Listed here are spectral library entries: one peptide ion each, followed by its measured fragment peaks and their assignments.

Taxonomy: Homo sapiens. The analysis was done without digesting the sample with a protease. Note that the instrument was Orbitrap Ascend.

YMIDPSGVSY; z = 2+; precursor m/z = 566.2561
119.049,7%
120.081,10%
123.044,6%
129.102,8%
130.065,9%
132.102,9%
135.034,6%
136.076,51% [Y immonium]
143.118,8%
147.044,6%
159.092,15%
165.055,41%
182.081,74% [y(1)]
189.124,20%
219.113,25%
219.134,4%
223.108,32%
242.114,8% [internal-PSG]
251.103,10% [y(2)-H2O]
267.117,39% [a(2)]
269.113,100% [y(2)]
274.119,10%
285.087,5%
286.141,4%
291.160,5%
295.112,13% [b(2)]
302.114,5%
304.150,5%
313.188,17%
341.182,22% [internal-PSGV]
389.145,4%
389.233,5%
407.243,5%
410.204,6%
428.215,13% [internal-PSGVS]
442.243,5%
456.210,11%
472.228,5%
491.743,6%
504.246,8%
523.226,11% [b(4)]
527.331,5%
530.253,4%
543.240,7%
555.326,30%
557.357,7%
559.289,4%
569.294,4%
577.268,4%
609.288,14% [y(6)]
635.288,12%
642.357,41%
674.295,4%
750.314,16%
764.330,33% [b(7)]
800.443,10%
814.406,8%
828.437,29%
863.398,38% [b(8)]
887.409,5%
943.465,68%
950.429,18% [b(9)]
1000.488,44%
1131.709,36%
Reliability: confident

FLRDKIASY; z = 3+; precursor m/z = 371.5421
111.044,5%
119.049,5%
120.081,24% [F immonium]
123.044,2%
129.055,4%
129.102,1%
133.086,3%
136.076,30% [Y immonium]
147.044,2%
149.045,2%
153.102,2%
165.055,9%
182.081,10% [y(1)]
223.108,1%
233.165,4% [a(2)]
266.999,3%
268.979,26%
269.113,4% [y(2)]
281.051,4%
285.010,83%
299.026,3%
299.062,1%
339.039,3%
355.070,100%
378.735,1%
387.237,1% [b(6)++]
402.246,1%
443.764,1%
513.315,2% [internal-LRDK]
532.288,5% [b(4)]
549.314,6%
608.388,2%
660.384,7% [b(5)]
669.441,3%
671.384,3%
677.411,2%
697.436,3%
729.406,7%
731.417,2%
741.446,1%
745.472,8%
747.414,6%
755.458,13% [b(6)-H2O]
766.457,4%
778.422,3%
783.484,4%
784.470,3%
814.497,3%
816.513,4% [a(7)]
818.453,2%
832.510,10%
842.491,2%
844.506,2% [b(7)]
891.511,2%
901.527,2%
903.538,2% [a(8)]
913.528,5% [b(8)-H2O]
919.534,3%
931.539,2% [b(8)]
934.553,2%
947.530,2% [y(8)-H2O]
962.546,3%
965.541,8% [y(8)]
Reliability: confident